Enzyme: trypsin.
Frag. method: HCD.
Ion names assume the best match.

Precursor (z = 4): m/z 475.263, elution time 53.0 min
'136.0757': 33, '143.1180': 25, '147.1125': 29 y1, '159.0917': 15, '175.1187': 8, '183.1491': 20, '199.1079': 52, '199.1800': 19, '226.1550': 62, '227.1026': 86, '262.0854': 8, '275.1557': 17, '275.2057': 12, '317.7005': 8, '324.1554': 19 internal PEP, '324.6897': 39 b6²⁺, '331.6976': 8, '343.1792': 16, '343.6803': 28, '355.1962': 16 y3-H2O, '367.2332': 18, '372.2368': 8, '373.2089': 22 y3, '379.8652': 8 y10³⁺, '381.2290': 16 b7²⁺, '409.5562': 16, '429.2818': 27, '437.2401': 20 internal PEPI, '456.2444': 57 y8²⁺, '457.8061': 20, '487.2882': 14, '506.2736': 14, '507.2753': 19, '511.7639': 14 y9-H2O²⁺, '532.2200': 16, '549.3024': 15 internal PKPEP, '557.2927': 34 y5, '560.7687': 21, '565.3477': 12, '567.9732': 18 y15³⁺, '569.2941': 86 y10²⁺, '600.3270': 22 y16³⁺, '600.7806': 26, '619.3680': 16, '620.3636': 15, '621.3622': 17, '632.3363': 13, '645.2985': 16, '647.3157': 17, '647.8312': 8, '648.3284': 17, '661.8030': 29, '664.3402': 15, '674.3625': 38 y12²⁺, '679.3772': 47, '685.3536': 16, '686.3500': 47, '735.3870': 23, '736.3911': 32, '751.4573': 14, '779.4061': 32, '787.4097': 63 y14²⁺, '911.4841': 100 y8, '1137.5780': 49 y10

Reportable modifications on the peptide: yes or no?
No, there is none to report.

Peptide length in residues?
Residues: 17.

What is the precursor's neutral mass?
1897.023 Da, where the mass equals 4 times (m/z − 1.00728).

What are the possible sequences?
VPKPEPIPEPKEPSPEK
P(correct): 99%

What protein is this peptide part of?
Serine/arginine repetitive matrix protein 1 (SRRM1, Q8IYB3), residues 247 to 263.

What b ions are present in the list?
b6 and b7.

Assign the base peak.
m/z: 911.4841 | Ion: y8 | Description: the last 8 residues (PKEPSPEK), charge 1+

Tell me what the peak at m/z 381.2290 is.
The annotation at m/z 381.2290 is b7²⁺, which stands for the first 7 residues (VPKPEPI), charge 2+.